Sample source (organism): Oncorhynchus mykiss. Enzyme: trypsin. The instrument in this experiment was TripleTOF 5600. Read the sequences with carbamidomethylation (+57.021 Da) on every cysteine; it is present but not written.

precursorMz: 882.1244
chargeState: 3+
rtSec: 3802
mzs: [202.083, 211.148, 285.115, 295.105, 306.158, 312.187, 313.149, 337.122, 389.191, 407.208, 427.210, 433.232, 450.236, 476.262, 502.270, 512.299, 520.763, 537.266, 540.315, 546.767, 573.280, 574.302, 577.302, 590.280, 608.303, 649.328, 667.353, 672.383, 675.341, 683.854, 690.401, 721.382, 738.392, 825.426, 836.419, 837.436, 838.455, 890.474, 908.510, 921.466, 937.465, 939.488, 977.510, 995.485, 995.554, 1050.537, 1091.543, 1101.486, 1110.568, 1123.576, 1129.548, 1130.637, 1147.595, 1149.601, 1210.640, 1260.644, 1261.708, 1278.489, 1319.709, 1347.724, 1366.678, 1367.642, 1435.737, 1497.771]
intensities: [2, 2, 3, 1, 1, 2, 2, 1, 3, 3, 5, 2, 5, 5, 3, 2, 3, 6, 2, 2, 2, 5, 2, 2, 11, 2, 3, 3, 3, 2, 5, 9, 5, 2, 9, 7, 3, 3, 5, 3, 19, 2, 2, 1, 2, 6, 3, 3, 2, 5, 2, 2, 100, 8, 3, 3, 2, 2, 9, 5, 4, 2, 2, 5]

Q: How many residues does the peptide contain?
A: Residues: 26.

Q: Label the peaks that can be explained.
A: 450.236 y4 | 537.266 y5 +S | 608.303 y6 +A | 721.382 y7 +I | 836.419 y8 +D | 937.465 y9 +T | 1050.537 y10 +I | 1147.595 y11 +P | 574.302 y11++ | 1347.724 y13 +SL | 825.426 y16++ +NTS | 476.262 b5 | 577.302 b6 +T | 690.401 b7 +I | 908.510 b9 +FA | 995.554 b10 +S | 1210.640 b12 +NT | 649.328 b13++ +S | 1497.771 b15 +SL | 590.280 y6-H2O | 672.383 b7-H2O | 890.474 b9-H2O | 977.510 b10-H2O | 1091.543 b11-H2O | 546.767 b11-NH3++ | 1366.678 b14-H2O | 1367.642 b14-NH3 | 683.854 b14-H2O++ | 202.083 internal SN | 306.158 internal PAH | 407.208 internal PAHT

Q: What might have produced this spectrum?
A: VAPAHTIFASNTSSLPITDIASSTSR (confidence 0.99)